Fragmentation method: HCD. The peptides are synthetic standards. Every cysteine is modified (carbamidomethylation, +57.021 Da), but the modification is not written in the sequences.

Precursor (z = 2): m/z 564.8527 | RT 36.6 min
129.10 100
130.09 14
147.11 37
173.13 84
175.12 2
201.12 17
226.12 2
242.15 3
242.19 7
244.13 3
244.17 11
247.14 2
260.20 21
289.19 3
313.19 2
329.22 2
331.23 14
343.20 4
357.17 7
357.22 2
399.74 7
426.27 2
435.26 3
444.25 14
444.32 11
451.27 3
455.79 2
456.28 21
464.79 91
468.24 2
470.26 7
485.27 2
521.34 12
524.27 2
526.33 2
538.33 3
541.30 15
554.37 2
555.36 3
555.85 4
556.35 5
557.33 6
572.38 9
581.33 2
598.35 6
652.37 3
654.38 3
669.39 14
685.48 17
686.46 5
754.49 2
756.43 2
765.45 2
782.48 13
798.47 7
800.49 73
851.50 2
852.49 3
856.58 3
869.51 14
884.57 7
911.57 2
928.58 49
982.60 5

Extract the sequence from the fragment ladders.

The precursor at m/z 564.8527 with charge 2+ has a neutral mass of 1127.691 Da.

y series, C-terminal end first, starting from the mass of water plus a proton (19.018):
y1 147.11: +128.09 = K
y2 260.20: +113.09 = L/I
y3 331.23: +71.03 = A
y4 444.32: +113.09 = L/I
y5 572.38: +128.06 = Q
y7 800.49: +228.11 = a gap that may be D + L/I, or E + V, or M + P (this step gives no order)
y8 928.58: +128.09 = K
Remaining mass between the last y ion and MH+: 200.12 = a gap that may be L/I + S, or T + V (this step gives no order)

We read the b series from the N-terminus, starting from a proton (1.007):
b2 201.12: +200.11 = a gap that may be L/I + S, or T + V (this step gives no order)
b3 329.22: +128.10 = K
b4 444.25: +115.03 = D
b5 557.33: +113.08 = L/I
b7 798.47: +241.14 = a gap that may be L/I + Q (this step gives no order)
b8 869.51: +71.04 = A
b9 982.60: +113.09 = L/I
Delta (MH+ - H2O - last b): 128.09 = K

Putting the steps together: [200.11 Da]KDLQLALK. This is not a full sequence. Leu and Ile weigh the same, so both are written L.

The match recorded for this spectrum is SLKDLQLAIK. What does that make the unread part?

200.11 = SL (calculated 200.116)
Total: 1127.691 Da calculated, 1127.691 Da from the precursor.

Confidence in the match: 0.99
Explained peaks:
129.10 → y1-18
130.09 → y1-17
147.11 → y1
173.13 → a2
201.12 → b2
242.15 → int LQ
242.19 → y2-18
244.13 → int KD
260.20 → y2
313.19 → int QLA
329.22 → b3
331.23 → y3
343.20 → b6^2+
357.22 → int LKD
399.74 → b7^2+
426.27 → int LQLA
435.26 → b8^2+
444.25 → b4
444.32 → y4
455.79 → y8-18^2+
456.28 → y8-17^2+
464.79 → y8^2+
470.26 → int DLQL
485.27 → int KDLQ
521.34 → y9^2+
555.85 → prec-18^2+
556.35 → prec-18^2+ iso1
557.33 → b5
572.38 → y5
782.48 → y7-18
798.47 → b7
800.49 → y7
851.50 → b8-18
852.49 → b8-17
869.51 → b8
928.58 → y8
982.60 → b9